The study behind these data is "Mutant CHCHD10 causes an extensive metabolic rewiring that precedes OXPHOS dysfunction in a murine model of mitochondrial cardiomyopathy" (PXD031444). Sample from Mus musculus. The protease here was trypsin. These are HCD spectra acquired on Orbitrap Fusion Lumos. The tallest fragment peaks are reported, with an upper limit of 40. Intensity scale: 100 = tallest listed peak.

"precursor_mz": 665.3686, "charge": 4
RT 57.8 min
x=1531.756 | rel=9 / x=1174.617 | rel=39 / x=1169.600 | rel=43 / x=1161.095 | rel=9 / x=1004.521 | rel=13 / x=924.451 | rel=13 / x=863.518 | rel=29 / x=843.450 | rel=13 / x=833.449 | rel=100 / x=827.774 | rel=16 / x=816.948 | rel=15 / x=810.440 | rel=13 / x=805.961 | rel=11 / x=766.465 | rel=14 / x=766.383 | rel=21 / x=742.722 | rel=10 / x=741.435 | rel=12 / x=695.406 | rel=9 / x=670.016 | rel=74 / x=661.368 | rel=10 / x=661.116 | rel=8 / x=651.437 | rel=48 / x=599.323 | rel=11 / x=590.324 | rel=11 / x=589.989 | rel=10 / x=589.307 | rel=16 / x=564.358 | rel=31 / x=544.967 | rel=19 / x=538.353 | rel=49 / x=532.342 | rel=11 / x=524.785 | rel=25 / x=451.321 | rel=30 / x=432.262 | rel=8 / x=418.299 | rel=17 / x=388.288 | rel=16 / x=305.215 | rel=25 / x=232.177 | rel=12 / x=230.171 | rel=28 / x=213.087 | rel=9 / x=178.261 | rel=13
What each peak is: y1 = 451.321; y2 = 538.353; y3 = 651.437; y4 = 766.465; y5 = 863.518; y5++ = 432.262; y7++ = 589.307; y10 = 1531.756; y10++ = 766.383; b1 = 418.299; b2 = 532.342; b3 = 695.406; b4++ = 564.358; b7++ = 741.435; b8++ = 816.948; b11++ = 1004.521; parent-NH3++++ = 661.116; tag ion = 305.215; parent-NH3++++ M+1 = 661.368
Putative peptide: (tmtpro)-LNYK(tmtpro)PQEEYPDLSK(tmtpro) with a sodium ion in place of a proton (+21.982 Da) (unlocalised)
P(correct): 90%
Protein match: Creatine kinase M-type (Ckm, P07310)
Residues: 12-25
Organism: Mus musculus
Measured neutral mass: 2657.445 Da